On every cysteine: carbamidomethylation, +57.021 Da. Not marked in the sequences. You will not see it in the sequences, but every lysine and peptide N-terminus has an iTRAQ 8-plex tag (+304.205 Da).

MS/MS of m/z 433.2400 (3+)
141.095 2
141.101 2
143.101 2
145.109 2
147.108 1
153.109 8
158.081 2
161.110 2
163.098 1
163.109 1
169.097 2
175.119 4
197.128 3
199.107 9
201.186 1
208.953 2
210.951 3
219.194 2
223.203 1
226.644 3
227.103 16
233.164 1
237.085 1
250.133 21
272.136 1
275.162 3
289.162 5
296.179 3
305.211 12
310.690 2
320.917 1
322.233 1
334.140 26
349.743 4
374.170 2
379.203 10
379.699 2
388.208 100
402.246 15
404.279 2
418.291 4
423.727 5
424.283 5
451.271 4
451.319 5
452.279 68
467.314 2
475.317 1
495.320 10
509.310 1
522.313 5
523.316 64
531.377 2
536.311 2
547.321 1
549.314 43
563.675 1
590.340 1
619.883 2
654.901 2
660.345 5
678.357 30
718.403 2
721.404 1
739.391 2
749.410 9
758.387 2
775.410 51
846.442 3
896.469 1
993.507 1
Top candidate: FAPEFLNR (90%)
Mods: only the fixed ones | Formula: C54[13C]7H92N15[15N]O15 | Mass error: -11.7 ppm | Source protein: Clp R domain-containing protein (PHATRDRAFT_51134, B7G704) | Taxon: Phaeodactylum tricornutum | Residues the ladder does not order: none
Explained peaks:
  141.101 internal-AP-CO
  169.097 internal-AP
  175.119 y1
  199.107 internal-PE-CO
  227.103 internal-PE
  272.136 y2-NH3
  275.162 y4^2
  289.162 y2
  305.211 tag ion
  374.170 internal-PEF
  379.203 y6-H2O^2
  379.699 y6-NH3^2
  388.208 y6^2
  402.246 y3
  423.727 y7^2
  424.283 a1
  452.279 b1
  495.320 a2
  523.316 b2
  549.314 y4
  660.345 y5-H2O
  678.357 y5
  749.410 b4
  758.387 y6-NH3
  775.410 y6
  846.442 y7

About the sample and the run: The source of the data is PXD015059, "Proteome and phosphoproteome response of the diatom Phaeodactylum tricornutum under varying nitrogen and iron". The analysed material came from Phaeodactylum tricornutum. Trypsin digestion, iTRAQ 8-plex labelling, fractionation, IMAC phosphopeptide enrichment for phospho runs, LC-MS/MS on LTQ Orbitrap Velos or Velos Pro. Sample conditions: material: cells. Digest: trypsin. MS/MS acquired on LTQ Orbitrap Velos.